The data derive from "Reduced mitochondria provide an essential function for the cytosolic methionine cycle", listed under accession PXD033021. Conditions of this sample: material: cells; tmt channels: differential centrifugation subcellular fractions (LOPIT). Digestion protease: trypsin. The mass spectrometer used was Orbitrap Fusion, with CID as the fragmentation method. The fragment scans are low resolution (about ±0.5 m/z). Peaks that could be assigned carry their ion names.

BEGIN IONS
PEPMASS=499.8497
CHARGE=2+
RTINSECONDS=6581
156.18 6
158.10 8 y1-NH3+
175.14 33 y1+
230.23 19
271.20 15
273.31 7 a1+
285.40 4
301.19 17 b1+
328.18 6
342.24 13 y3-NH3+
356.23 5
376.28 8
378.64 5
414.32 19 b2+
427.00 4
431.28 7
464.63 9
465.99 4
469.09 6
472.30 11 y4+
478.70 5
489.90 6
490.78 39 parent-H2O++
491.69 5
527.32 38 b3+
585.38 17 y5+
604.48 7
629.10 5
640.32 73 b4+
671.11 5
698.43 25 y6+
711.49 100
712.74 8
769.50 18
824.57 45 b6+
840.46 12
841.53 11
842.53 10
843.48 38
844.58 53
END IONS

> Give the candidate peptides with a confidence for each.
(+229.16)-ALLLIAR
Certainty: probable, 85%
Alternative assignments: (+229.16)-ALLLAIR [outside chance, 10%]
The order of two neighbouring residues is in doubt.